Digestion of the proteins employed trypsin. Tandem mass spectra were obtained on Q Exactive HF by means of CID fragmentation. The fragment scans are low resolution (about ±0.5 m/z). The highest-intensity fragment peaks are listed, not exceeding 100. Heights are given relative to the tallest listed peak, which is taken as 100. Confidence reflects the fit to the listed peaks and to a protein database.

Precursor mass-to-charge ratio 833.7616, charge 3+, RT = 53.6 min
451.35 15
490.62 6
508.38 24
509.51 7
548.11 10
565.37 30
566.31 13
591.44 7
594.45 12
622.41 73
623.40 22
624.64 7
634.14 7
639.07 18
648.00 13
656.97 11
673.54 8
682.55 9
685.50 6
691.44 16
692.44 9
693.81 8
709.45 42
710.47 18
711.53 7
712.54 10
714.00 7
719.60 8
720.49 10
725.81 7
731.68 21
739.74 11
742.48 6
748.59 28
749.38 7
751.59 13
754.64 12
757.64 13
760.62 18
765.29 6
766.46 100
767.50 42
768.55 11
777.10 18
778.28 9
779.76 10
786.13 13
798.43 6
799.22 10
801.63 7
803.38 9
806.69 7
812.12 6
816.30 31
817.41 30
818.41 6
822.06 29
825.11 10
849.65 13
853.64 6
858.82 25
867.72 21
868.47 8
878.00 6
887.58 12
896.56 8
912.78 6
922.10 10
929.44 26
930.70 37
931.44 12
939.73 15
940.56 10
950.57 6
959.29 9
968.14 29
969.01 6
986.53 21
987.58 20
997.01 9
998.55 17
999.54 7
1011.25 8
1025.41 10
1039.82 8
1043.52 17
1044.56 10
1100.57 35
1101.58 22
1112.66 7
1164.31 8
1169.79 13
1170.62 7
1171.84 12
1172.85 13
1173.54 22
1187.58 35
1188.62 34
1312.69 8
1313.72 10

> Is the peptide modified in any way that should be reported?
Yes. Present: a TMTpro tag on K8 and a TMTpro tag on K23.

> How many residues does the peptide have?
Residues: 23.

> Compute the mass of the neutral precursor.
Computed: 2498.263 Da. Method: (m/z − 1.00728) × 3.

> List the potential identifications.
YGSGGGSK[+304.2071]GGSISGGGYGSGGGK[+304.2071]
Certainty: very strong

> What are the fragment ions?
{"451.35": "y1", "508.38": "y2", "509.51": "y2 isotope", "565.37": "y3", "591.44": "b11-H2O^2", "594.45": "y11^2", "622.41": "y4", "623.40": "y4 isotope", "648.00": "b12-H2O^2", "656.97": "b12^2", "685.50": "y13-H2O^2", "691.44": "y5-H2O or b13-H2O^2", "709.45": "y5", "710.47": "y5 isotope", "714.00": "y14-H2O^2", "742.48": "y15-H2O^2", "751.59": "y15^2", "757.64": "b15^2", "766.46": "y6", "767.50": "y6 isotope", "786.13": "b16^2", "867.72": "b17^2", "929.44": "y7", "930.70": "b19-H2O^2", "939.73": "b19^2", "986.53": "y8", "998.55": "b8", "999.54": "b8 isotope", "1011.25": "y17^2", "1043.52": "y9", "1044.56": "y9 isotope", "1100.57": "y10", "1101.58": "y10 isotope", "1112.66": "b10", "1187.58": "y11", "1312.69": "b12"}

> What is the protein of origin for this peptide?
Keratin, type II cytoskeletal 2 epidermal (KRT2, P35908), residues 573 to 595.

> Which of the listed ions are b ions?
b8, b10, b12, b15, b16, b17 and b19.

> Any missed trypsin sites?
1: after K8.